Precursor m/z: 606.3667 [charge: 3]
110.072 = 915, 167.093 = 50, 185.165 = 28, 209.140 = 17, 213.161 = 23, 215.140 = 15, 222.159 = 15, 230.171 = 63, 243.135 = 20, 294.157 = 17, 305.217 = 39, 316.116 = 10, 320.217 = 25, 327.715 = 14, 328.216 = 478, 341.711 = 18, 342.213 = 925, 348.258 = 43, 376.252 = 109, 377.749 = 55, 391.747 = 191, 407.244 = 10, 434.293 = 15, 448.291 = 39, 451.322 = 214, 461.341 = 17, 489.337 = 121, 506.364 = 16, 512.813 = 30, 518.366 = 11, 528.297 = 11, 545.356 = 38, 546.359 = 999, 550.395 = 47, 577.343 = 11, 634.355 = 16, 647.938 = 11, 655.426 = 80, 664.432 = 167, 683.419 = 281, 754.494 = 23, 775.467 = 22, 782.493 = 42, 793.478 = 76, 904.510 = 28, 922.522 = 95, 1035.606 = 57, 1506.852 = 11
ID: [TMTpro]-AIGHVIEEGGVK[TMTpro] (confidence 99%)
PTMs: a TMTpro tag on the N-terminus and a TMTpro tag on K12 | Share of listed intensity explained: 85% | Bond coverage: 10 of 11 | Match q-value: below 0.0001 | Source protein: Neuronal-specific septin-3 (Septin3, Q9Z1S5) | Taxon: Mus musculus | Observed mass: 1816.078 Da | Order taken from the database: none
Peaks accounted for: imm(H) 110.072; internal VI-CO 185.165; internal VI 213.161; internal IE-CO 215.140; internal IE 243.135; internal GHV 294.157; whole tag 305.217; internal EEG 316.116; b4²⁺ 342.213; a1 348.258; b1 376.252; b5²⁺ 391.747; internal IGHV 407.244; y1-NH3 434.293; b6²⁺ 448.291; y1 451.322; a2 461.341; b2 489.337; b7²⁺ 512.813; a3 518.366; b3 546.359; y2 550.395; b10²⁺ 634.355; a4 655.426; y4 664.432; b4 683.419; a5 754.494; y5-H2O 775.467; b5 782.493; y5 793.478; y6-H2O 904.510; y6 922.522; y7 1035.606

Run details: The sample was taken from Mus musculus. Sample details: material: medial prefrontal cortex. Proteolytic enzyme: trypsin. Mass spectrometer used: Orbitrap Fusion Lumos.